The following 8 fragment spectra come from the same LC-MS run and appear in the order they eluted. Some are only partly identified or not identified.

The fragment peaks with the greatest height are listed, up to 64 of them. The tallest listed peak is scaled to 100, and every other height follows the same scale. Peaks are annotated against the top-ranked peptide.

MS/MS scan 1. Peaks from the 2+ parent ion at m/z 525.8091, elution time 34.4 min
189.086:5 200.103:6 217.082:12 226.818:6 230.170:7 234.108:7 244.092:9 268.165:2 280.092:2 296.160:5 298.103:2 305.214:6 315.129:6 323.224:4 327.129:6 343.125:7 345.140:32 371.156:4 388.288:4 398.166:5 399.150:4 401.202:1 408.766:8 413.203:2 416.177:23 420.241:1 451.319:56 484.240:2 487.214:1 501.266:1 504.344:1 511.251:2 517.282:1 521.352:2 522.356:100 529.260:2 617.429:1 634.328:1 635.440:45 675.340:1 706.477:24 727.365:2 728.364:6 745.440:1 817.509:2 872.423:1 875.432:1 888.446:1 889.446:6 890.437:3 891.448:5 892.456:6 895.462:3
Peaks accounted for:
451.319 y1+ +K[+304.2071]
522.356 y2+ +A
635.440 y3+ +L
706.477 y4+ +A
217.082 b2+ +TD
345.140 b3+ +Q
416.177 b4+ +A
529.260 b5+ +L
504.344 y2-H2O+
617.429 y3-H2O+
817.509 y5-NH3+
327.129 b3-H2O+
398.166 b4-H2O+
399.150 b4-NH3+
511.251 b5-H2O+
189.086 a2+
501.266 a5+
200.103 int QA
244.092 int DQ
315.129 int DQA
305.214 cleaved tag
Likeliest peptide: TDQALAK[+304.2071]
P(correct): 98%
Chemical formula: C39[13C]7H80N10[15N]2O15

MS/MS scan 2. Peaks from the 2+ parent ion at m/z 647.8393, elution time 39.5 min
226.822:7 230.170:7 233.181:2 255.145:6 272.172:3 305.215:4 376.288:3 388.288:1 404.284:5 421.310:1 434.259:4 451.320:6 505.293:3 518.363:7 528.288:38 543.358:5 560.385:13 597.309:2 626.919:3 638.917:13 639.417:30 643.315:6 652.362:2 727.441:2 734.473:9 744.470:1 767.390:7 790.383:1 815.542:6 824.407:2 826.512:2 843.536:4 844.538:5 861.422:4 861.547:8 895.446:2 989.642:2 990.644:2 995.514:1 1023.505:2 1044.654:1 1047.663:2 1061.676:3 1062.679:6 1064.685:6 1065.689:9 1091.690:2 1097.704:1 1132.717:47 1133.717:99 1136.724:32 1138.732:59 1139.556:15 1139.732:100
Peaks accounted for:
272.172 y2+ +PR
528.288 y5+ +GAQ
643.315 y6+ +N[+0.9840]
790.383 y7+ +F
861.422 y8+ +A
434.259 b1+ +[+304.2071]-E
505.293 b2+ +A
652.362 b3+ +F
767.390 b4+ +N[+0.9840]
824.407 b5+ +G
895.446 b6+ +A
1023.505 b7+ +Q
255.145 y2-NH3+
995.514 a7+
305.215 cleaved tag
Likeliest peptide: [+304.2071]-EAFN[+0.9840]GAQPR
P(correct): 90%
Chemical formula: C50[13C]7H88N14[15N]2O18

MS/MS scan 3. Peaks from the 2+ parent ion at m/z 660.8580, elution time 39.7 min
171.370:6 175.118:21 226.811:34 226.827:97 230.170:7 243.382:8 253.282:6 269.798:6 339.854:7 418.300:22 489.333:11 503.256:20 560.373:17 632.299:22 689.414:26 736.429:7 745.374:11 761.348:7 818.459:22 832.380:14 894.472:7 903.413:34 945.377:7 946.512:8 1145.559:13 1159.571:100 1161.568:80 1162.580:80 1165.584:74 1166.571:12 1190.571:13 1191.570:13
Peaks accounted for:
175.118 y1+ +R
503.256 y4+ +QAQ[+0.9840]
632.299 y5+ +E
761.348 y6+ +E
832.380 y7+ +A
903.413 y8+ +A
418.300 b1+ +[+304.2071]-L
489.333 b2+ +A
560.373 b3+ +A
689.414 b4+ +E
818.459 b5+ +E
946.512 b6+ +Q
Likeliest peptide: [+304.2071]-LAAEEQAQ[+0.9840]R
P(correct): 95%
Chemical formula: C49[13C]7H94N14[15N]2O20

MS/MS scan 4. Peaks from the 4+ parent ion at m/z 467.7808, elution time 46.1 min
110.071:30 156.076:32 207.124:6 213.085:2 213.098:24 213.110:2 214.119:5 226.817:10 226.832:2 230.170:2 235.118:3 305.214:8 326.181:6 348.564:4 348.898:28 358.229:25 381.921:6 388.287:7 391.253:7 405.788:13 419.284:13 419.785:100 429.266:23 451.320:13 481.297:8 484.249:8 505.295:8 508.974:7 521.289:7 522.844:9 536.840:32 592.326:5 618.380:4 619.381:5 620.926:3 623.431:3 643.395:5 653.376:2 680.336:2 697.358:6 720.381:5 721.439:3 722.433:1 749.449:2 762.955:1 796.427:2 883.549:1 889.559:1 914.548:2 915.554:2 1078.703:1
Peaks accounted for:
156.076 y1+ +H
213.098 y2+ +G
326.181 y3+ +I
214.119 y4++ +T
484.249 y5+ +G
697.358 y7+ +NV
796.427 y8+ +V
419.785 b2++ +[+304.2071]-TK[+304.2071]
536.840 b4++ +PH
358.229 b4+++
391.253 b5+++ +V
643.395 b6++ +N
429.266 b6+++
721.439 b8++ +VG
481.297 b8+++
680.336 y7-NH3+
762.955 b9-H2O++
207.124 int PH-CO
235.118 int PH
110.071 Imm-H
305.214 cleaved tag
Likeliest peptide: [+304.2071]-TK[+304.2071]PHVNVGTIGH
P(correct): 99%
Chemical formula: C71[13C]14H140N20[15N]4O22

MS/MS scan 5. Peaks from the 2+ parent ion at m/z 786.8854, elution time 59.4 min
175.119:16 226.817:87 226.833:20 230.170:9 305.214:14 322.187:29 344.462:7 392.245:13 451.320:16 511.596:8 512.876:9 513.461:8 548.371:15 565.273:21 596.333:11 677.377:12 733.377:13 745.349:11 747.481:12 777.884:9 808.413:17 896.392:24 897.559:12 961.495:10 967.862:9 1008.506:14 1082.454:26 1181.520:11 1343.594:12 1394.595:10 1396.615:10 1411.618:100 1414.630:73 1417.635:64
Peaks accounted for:
175.119 y1+ +R
322.187 y2+ +F
565.273 y4+ +NQ[+0.9840]
896.392 y7+ +MAE
1082.454 y9+ +GE
1181.520 y10+ +V
392.245 b1+ +[+304.2071]-S
677.377 b4+ +VGE
808.413 b5+ +M
1008.506 b7+ +AE
777.884 precursor-H2O++
305.214 cleaved tag
Likeliest peptide: [+304.2071]-SVGEMAENQ[+0.9840]FR
P(correct): 85%
Next best: [+304.2071]-SVGEMAEN[+0.9840]QFR (confidence 15%)
Localization is not certain.
Chemical formula: C60[13C]7H106N16[15N]2O23S

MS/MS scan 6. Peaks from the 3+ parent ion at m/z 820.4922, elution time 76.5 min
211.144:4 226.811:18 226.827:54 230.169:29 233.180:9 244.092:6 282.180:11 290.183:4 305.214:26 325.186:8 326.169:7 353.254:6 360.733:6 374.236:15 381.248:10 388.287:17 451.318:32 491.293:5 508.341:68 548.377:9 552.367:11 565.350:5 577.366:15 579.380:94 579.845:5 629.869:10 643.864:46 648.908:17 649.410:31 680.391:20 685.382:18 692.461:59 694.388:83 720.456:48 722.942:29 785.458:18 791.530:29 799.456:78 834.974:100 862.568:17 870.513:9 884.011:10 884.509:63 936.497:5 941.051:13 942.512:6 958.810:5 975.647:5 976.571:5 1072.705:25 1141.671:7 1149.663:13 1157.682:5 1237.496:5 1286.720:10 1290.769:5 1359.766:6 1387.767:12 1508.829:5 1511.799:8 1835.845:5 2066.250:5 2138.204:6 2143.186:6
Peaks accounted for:
451.318 y1+ +K[+304.2071]
508.341 y2+ +G
579.380 y3+ +A
692.461 y4+ +I
791.530 y5+ +V
862.568 y6+ +A
975.647 y7+ +L
1072.705 y8+ +P
1157.682 b4+
1286.720 b5+ +Q[+0.9840]
643.864 b5++
1387.767 b6+ +T
694.388 b6++
799.456 b8++ +PL
834.974 b9++ +A
884.509 b10++ +V
941.051 b11++ +I
976.571 b12++ +A
685.382 b6-H2O++
1359.766 a6+
211.144 int PL
282.180 int PLA
381.248 int PLAV
305.214 cleaved tag
Likeliest peptide: [+304.2071]-YK[+304.2071]QEQ[+0.9840]TPLAVIAGK[+304.2071]
P(correct): 75%
Next best: [+304.2071]-YK[+304.2071]Q[+0.9840]EQTPLAVIAGK[+304.2071] (confidence 20%)
Localization is not certain.

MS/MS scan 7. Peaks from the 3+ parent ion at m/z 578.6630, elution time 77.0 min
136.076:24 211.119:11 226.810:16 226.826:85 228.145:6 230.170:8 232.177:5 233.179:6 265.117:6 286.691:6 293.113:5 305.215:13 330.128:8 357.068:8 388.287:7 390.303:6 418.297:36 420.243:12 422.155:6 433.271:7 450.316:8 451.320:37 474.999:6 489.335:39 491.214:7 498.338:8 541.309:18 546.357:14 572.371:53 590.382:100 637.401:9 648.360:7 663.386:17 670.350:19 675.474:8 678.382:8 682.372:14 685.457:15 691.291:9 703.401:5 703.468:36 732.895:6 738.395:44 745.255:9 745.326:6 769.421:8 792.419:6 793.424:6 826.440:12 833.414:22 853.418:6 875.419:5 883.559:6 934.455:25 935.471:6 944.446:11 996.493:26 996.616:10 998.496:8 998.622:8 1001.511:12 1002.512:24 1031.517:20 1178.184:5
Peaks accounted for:
541.309 y5+
670.350 y6+ +E
833.414 y7+ +Y
934.455 y8+ +T
1031.517 y9+ +P
418.297 b1+ +[+304.2071]-L
489.335 b2+ +A
590.382 b3+ +T
703.468 b4+ +L
228.145 y2-H2O+
572.371 b3-H2O+
685.457 b4-H2O+
883.559 b6-H2O+
390.303 a1+
675.474 a4+
265.117 int TY
293.113 int YE
491.214 int PTYE
136.076 Imm-Y
305.215 cleaved tag
Likeliest peptide: [+304.2071]-LATLPTYEE[-18.0106]AIAR
P(correct): 30%
Next best: another sequence or form (confidence 70%)

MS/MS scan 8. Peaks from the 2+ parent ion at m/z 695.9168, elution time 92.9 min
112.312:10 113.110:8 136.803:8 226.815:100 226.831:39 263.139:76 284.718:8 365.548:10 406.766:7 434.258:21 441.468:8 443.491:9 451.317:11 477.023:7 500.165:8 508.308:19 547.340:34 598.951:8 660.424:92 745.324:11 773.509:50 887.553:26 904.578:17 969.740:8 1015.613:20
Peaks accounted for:
263.139 y2+ +PF
434.258 b1+ +[+304.2071]-E
547.340 b2+ +L
660.424 b3+ +L
773.509 b4+ +L
887.553 b5+ +N
1015.613 b6+ +Q
Likeliest peptide: [+304.2071]-ELLLNQIPF
P(correct): 99%
Chemical formula: C60[13C]7H108N12[15N]2O17

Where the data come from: Digestion of the proteins employed trypsin. Instrument used: Orbitrap Fusion Lumos.